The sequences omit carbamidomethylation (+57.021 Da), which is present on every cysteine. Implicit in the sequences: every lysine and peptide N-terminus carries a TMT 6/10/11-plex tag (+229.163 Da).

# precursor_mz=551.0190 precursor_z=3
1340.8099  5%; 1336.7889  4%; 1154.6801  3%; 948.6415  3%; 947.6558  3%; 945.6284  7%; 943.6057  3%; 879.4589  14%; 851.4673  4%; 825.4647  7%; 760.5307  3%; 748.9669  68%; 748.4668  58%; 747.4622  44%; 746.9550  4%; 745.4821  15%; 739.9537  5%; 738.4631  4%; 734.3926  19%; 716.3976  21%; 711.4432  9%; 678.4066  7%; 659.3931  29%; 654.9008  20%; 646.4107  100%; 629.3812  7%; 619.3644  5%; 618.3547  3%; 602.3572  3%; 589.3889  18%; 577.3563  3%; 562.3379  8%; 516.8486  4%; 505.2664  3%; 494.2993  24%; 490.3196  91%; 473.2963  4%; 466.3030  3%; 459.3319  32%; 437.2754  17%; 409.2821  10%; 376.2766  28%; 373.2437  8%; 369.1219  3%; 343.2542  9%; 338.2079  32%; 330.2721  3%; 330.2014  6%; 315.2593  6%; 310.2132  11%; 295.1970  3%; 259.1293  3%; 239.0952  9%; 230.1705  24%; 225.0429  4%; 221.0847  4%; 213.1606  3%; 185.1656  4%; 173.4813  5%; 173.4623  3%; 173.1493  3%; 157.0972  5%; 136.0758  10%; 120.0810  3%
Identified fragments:
- y1, 376.2766
- y4(2+), 459.3319
- y5(2+), 516.8486
- y7(2+), 654.9008
- b1, 343.2542
- b2, 490.3196
- b3, 619.3644
- b4, 734.3926
- b7-18(2+), 629.3812
- a1, 315.2593
- imm F, 120.0810
- whole tag, 230.1705
Call: IFEDAIKK - 0.98
PTMs: only the fixed ones
Chemical formula: C69[13C]12H134N13[15N]3O19
Theoretical neutral mass: 1650.0325 Da
Species: Chlamydomonas reinhardtii
Probable co-eluting peptide: IMGANYIPGEK (3+, m/z 550.98): y3 562.3379, b4 602.3572, y4 659.3931, b5 716.3976, b6 879.4589

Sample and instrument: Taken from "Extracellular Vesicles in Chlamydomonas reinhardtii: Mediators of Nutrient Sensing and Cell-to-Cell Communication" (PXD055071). The analysed material came from Chlamydomonas reinhardtii. Cells grown in TAP or nitrogen-free TAP under continuous light at 25 °C; extracellular vesicles isolated from culture medium and proteins analysed by LC-MS/MS on an Orbitrap Fusion. Recorded for this sample: material: extracellular vesicles from culture medium. Digest: trypsin. Peptides were fragmented with HCD and the spectra were recorded on Orbitrap Fusion.